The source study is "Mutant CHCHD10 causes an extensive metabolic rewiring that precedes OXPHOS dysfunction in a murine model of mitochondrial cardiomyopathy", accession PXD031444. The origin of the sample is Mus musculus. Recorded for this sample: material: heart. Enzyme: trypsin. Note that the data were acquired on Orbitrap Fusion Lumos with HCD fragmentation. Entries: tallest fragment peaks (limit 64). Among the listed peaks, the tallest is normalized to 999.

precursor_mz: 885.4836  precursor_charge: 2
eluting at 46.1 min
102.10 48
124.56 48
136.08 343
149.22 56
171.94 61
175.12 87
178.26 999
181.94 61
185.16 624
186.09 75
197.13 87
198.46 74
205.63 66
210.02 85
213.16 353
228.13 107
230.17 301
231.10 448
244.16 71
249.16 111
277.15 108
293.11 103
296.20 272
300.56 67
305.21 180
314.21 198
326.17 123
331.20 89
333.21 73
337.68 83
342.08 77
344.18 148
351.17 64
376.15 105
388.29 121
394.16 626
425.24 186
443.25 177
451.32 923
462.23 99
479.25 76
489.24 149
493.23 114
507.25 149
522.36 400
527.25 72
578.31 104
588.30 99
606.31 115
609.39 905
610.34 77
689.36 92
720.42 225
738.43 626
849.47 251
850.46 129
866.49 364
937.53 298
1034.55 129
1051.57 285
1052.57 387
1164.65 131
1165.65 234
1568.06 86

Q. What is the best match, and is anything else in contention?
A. VITEYLNAQESAK(tmtpro) (prob. 99%)

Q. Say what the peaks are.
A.
y1: 451.32
y2: 522.36
y3: 609.39
y4: 738.43
y5: 866.49
y6: 937.53
y7: 1051.57
y8: 1164.65
b2: 213.16
b3: 314.21
b4: 443.25
b5: 606.31
y4-H2O: 720.42
y7-NH3: 1034.55
b3-H2O: 296.20
b4-H2O: 425.24
b5-H2O: 588.30
a2: 185.16
a5: 578.31
internal-NA: 186.09
internal-LN: 228.13
internal-TE: 231.10
internal-YL-CO: 249.16
internal-YL: 277.15
internal-EY: 293.11
internal-ITE-H2O: 326.17
internal-ITE: 344.18
internal-TEY-H2O: 376.15
internal-TEY: 394.16
internal-YLNA: 462.23
internal-ITEY: 507.25
Y immonium: 136.08
cleaved tag: 305.21

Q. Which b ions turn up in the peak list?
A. b2, b3, b4 and b5.

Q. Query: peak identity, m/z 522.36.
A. mz=522.36; ion=y2; description=the last 2 residues (AK), charge 1+